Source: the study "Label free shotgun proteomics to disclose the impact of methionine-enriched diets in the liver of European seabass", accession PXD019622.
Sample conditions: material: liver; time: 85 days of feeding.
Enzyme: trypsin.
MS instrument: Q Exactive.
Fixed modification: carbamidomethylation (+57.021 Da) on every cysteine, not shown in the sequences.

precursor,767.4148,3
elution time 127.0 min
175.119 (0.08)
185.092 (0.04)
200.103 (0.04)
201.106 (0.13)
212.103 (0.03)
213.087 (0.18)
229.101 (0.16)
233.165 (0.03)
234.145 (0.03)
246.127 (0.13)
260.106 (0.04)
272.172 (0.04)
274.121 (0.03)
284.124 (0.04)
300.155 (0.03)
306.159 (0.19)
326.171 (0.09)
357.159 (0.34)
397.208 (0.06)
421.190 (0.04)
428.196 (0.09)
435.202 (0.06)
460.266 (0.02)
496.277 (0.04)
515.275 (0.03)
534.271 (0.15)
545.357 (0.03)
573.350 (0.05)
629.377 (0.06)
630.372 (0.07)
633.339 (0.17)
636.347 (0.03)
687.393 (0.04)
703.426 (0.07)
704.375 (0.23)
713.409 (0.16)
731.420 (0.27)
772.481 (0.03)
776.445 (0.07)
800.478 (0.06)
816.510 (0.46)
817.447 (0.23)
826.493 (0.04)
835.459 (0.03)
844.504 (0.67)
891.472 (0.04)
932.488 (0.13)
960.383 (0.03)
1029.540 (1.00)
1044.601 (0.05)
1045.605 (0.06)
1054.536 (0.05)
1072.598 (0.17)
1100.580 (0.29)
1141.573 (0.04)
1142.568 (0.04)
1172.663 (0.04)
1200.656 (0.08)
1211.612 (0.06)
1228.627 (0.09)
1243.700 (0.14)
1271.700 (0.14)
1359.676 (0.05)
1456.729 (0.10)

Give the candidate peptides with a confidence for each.
- RFVGLGTLPMQAPDLAVVEMR - firm, 99%

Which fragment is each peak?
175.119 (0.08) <y1>
185.092 (0.04) <int(PD-CO)>
200.103 (0.04) <int(QA)>
201.106 (0.13) <int(PM-CO)>
212.103 (0.03) <unassigned>
213.087 (0.18) <int(PD)>
229.101 (0.16) <int(PM)>
233.165 (0.03) <unassigned>
234.145 (0.03) <unassigned>
246.127 (0.13) <unassigned>
260.106 (0.04) <int(MQ)>
272.172 (0.04) <unassigned>
274.121 (0.03) <unassigned>
284.124 (0.04) <int(APD)>
300.155 (0.03) <int(DLA)>
306.159 (0.19) <y2>
326.171 (0.09) <int(PDL)>
357.159 (0.34) <int(PMQ)>
397.208 (0.06) <int(APDL)>
421.190 (0.04) <unassigned>
428.196 (0.09) <int(PMQA)>
435.202 (0.06) <y3>
460.266 (0.02) <b4>
496.277 (0.04) <int(PDLAV)>
515.275 (0.03) <y9++>
534.271 (0.15) <y4>
545.357 (0.03) <a5>
573.350 (0.05) <b5>
629.377 (0.06) <unassigned>
630.372 (0.07) <b6>
633.339 (0.17) <y5>
636.347 (0.03) <b12++>
687.393 (0.04) <unassigned>
703.426 (0.07) <a7>
704.375 (0.23) <y6>
713.409 (0.16) <b7-H2O>
731.420 (0.27) <b7>
772.481 (0.03) <unassigned>
776.445 (0.07) <unassigned>
800.478 (0.06) <unassigned>
816.510 (0.46) <a8>
817.447 (0.23) <unassigned>
826.493 (0.04) <b8-H2O>
835.459 (0.03) <unassigned>
844.504 (0.67) <b8>
891.472 (0.04) <unassigned>
932.488 (0.13) <y8>
960.383 (0.03) <unassigned>
1029.540 (1.00) <y9>
1044.601 (0.05) <a10>
1045.605 (0.06) <unassigned>
1054.536 (0.05) <unassigned>
1072.598 (0.17) <b10>
1100.580 (0.29) <y10>
1141.573 (0.04) <unassigned>
1142.568 (0.04) <unassigned>
1172.663 (0.04) <a11>
1200.656 (0.08) <b11>
1211.612 (0.06) <y11-NH3>
1228.627 (0.09) <y11>
1243.700 (0.14) <a12>
1271.700 (0.14) <b12>
1359.676 (0.05) <y12>
1456.729 (0.10) <y13>